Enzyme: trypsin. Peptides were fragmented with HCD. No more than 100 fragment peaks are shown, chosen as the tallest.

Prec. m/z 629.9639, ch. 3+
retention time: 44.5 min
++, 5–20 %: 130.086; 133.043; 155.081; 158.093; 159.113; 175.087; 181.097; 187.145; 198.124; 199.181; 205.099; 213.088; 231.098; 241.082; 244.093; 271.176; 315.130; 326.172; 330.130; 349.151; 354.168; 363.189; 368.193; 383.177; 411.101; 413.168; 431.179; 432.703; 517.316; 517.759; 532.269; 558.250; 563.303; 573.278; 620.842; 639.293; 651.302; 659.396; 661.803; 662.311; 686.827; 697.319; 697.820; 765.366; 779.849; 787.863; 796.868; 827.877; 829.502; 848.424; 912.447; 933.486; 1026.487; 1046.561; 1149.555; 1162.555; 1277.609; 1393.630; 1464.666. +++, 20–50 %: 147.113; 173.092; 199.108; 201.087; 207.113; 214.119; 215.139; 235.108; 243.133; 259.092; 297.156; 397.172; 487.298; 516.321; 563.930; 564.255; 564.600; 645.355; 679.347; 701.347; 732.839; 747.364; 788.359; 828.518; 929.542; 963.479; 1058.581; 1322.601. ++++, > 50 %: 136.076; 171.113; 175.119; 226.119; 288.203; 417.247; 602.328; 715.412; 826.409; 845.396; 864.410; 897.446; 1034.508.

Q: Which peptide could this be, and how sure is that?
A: PTPQAAC[Carbamidomethyl]QHAFFDELR
Reliability: high, 99%
Runners-up: nothing close

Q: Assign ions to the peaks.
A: {"imm(C(cam))": 133.043, "y1-NH3+": 158.093, "a2+": 171.113, "y1+": 175.119, "b2-H2O+": 181.097, "b2+": 199.108, "y2-NH3+": 271.176, "y2+": 288.203, "internal PQA": 297.156, "internal PQAA": 368.193, "y3+": 417.247, "y8++": 517.759, "y4+": 532.269, "y14+++": 563.930, "y9-NH3++": 573.278, "y10++": 661.803, "y5-NH3+": 662.311, "y5+": 679.347, "y11++": 697.319, "y11++ M+1": 697.820, "y12++": 732.839, "y13-H2O++": 787.863, "y13-NH3++": 788.359, "y13++": 796.868, "y6+": 826.409, "y14++": 845.396, "y7+": 897.446, "y8+": 1034.508, "y9+": 1162.555, "y10+": 1322.601, "y11+": 1393.630, "y12+": 1464.666}